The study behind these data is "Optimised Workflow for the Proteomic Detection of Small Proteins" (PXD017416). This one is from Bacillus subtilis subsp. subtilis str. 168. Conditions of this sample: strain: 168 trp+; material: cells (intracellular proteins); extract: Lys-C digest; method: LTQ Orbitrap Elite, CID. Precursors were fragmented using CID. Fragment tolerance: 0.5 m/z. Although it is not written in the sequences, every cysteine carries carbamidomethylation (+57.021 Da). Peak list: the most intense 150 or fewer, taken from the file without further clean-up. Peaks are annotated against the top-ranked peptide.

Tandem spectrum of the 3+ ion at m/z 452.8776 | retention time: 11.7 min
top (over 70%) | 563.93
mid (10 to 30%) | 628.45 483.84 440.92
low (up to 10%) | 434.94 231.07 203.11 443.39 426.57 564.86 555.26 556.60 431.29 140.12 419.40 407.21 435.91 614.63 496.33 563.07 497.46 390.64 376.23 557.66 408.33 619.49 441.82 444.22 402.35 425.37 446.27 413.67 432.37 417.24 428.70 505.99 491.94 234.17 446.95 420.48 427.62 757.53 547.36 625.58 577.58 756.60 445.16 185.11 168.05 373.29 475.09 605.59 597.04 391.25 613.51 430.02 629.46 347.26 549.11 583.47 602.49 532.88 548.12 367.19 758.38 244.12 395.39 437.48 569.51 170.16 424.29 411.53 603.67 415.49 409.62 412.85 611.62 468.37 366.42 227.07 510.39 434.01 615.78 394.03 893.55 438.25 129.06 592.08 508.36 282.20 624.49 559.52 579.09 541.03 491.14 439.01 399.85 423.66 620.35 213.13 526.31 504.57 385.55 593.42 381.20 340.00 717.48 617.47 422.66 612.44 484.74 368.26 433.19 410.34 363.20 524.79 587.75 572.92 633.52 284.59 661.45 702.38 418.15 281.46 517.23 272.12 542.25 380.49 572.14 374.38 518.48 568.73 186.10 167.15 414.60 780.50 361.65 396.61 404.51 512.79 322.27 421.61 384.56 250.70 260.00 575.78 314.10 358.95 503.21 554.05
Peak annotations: y9^2 563.93, y10^2 628.45, y8^2 483.84, b2 231.07, a2 203.11
Matches:
1) TECGERNYISK | near certain, 98%
Modifications: only the fixed ones | Molecular formula: C55H89N17O21S | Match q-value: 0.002 | From protein: Large ribosomal subunit protein bL33A (rpmGA, P56849) | Taxon: Bacillus subtilis